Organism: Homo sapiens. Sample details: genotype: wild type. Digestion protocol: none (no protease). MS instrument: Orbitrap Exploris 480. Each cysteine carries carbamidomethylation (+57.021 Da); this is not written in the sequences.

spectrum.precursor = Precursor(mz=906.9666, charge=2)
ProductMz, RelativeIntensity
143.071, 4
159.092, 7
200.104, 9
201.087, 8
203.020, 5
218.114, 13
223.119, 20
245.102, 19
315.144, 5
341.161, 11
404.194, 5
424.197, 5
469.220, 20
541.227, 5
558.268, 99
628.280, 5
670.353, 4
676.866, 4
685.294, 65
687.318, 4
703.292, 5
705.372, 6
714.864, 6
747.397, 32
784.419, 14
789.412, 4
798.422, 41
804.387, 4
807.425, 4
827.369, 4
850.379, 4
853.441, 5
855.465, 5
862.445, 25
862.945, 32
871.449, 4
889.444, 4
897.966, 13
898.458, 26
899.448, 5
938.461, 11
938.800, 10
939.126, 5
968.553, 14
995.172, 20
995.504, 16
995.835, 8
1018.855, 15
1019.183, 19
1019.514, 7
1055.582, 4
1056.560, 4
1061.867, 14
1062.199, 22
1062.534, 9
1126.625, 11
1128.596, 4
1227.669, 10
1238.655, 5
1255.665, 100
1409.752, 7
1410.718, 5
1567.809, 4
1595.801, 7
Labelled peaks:
159.092	immonium W
200.104	y2-H2O
201.087	y2-NH3
218.114	y2
315.144	internal WQ
341.161	internal PGW
404.194	y3
469.220	internal PGWQ
558.268	y5
670.353	b6
676.866	b13 2+
687.318	y6
705.372	b14 2+
714.864	y13 2+
789.412	b15-H2O 2+
798.422	b15 2+
827.369	y8-H2O
853.441	b16-H2O 2+
855.465	b8
862.445	b16 2+
862.945	b16 2+ isotope
897.966	precursor-H2O 2+
898.458	precursor-NH3 2+
968.553	b9
1055.582	b10
1126.625	b11
1227.669	a12
1238.655	b12-NH3
1255.665	b12
1409.752	b14
1410.718	y13-H2O
1595.801	b15
Candidate: GLVDREKGLSAEPGWQA
Reliability: confident
Calculated mass: 1811.9166 Da; Bond coverage: 11 of 16; Protein's organism: Homo sapiens; Order taken from the database: G1-D4, R5-E6, K7-G8